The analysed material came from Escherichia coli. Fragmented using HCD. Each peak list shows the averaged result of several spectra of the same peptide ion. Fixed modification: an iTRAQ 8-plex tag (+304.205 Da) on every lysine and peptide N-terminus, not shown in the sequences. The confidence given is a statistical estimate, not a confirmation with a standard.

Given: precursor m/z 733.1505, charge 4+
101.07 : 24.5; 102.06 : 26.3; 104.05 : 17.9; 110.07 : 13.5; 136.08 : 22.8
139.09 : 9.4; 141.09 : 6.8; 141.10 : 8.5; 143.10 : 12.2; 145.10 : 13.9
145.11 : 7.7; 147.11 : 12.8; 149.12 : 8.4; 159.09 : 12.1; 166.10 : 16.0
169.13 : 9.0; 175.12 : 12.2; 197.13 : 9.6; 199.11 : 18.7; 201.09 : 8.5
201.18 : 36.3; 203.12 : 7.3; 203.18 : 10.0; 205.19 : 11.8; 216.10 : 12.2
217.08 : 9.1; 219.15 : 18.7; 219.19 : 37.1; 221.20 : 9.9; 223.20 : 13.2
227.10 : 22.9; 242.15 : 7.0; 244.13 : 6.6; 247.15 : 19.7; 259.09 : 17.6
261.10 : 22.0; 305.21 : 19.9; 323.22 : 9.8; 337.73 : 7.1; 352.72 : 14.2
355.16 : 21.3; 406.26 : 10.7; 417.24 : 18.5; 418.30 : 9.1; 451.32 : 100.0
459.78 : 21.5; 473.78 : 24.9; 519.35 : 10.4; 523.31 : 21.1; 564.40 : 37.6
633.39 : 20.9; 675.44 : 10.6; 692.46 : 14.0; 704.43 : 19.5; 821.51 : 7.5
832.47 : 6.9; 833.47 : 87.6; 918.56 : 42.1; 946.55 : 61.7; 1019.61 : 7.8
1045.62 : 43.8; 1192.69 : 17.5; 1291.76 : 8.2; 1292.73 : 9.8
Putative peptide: TLNAEIVFVMSQGTDTPEQLK
Probability: 99%
Elemental formula: C115[13C]14H213N31[15N]2O41S
Theoretical neutral mass: 2928.5728 Da
Bonds covered: 15 of 20
Protein: Phosphate acetyltransferase (pta, P0A9M8)
Protein positions: 129-149
Order taken from the database: M10-D15
Peak annotations: 101.07 = immonium Q | 102.06 = immonium E | 104.05 = immonium M | 199.11 = TP internal | 201.09 = AE internal | 216.10 = SQ internal | 217.08 = TD internal | 219.15 = VF-CO internal | 227.10 = PE internal | 242.15 = QL internal | 247.15 = VF internal | 305.21 = whole tag | 355.16 = PEQ internal | 406.26 = b1 | 451.32 = y1 | 459.78 = y5^2 | 519.35 = b2 | 564.40 = y2 | 633.39 = b3 | 675.44 = y3-NH3 | 692.46 = y3 | 704.43 = b4 | 821.51 = y4 | 833.47 = b5 | 918.56 = y5 | 946.55 = b6 | 1019.61 = y6 | 1045.62 = b7 | 1192.69 = b8 | 1291.76 = b9